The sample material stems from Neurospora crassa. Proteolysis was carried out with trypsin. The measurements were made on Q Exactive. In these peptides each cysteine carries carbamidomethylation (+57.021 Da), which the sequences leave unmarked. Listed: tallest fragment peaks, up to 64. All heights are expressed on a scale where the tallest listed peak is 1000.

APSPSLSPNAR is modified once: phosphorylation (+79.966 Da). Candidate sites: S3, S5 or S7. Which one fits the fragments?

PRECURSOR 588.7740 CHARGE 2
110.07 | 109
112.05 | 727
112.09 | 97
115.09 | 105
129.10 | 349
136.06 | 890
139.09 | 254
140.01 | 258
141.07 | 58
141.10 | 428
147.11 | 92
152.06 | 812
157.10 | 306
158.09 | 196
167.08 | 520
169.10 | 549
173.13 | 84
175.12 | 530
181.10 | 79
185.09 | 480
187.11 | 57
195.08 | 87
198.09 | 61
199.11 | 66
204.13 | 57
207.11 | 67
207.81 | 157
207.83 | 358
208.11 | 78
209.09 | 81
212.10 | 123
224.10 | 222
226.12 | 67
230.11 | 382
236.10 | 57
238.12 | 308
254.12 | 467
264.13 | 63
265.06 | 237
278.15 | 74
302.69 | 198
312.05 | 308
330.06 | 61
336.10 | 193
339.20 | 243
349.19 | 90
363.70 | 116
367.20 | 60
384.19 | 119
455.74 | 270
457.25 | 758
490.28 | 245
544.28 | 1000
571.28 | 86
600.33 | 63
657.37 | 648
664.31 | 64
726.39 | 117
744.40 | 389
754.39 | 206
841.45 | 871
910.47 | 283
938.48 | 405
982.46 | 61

APS[Phospho]PSLSPNAR, with S3 as the site. There is a fit between b3 at 336.10, y7 at 744.40 and y8 at 841.45 and S3, and none between b3 at 336.10, y7 at 744.40 and y8 at 841.45 and S5. The signal assigned to y5 at 544.28, y6 at 657.37 and y8 at 841.45 is compatible with S3 and not with S7.

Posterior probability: 99%
Interpreted peaks: 112.09 imm R-NH3, 141.10 a2, 158.09 y1-NH3, 169.10 b2, 175.12 y1, 238.12 b3-H3PO4, 264.13 y5-NH3++, 336.10 b3, 363.70 y7-H2O++, 455.74 y9-H3PO4++, 457.25 y4, 544.28 y5, 657.37 y6, 726.39 y7-H2O, 744.40 y7, 841.45 y8, 910.47 y9-H3PO4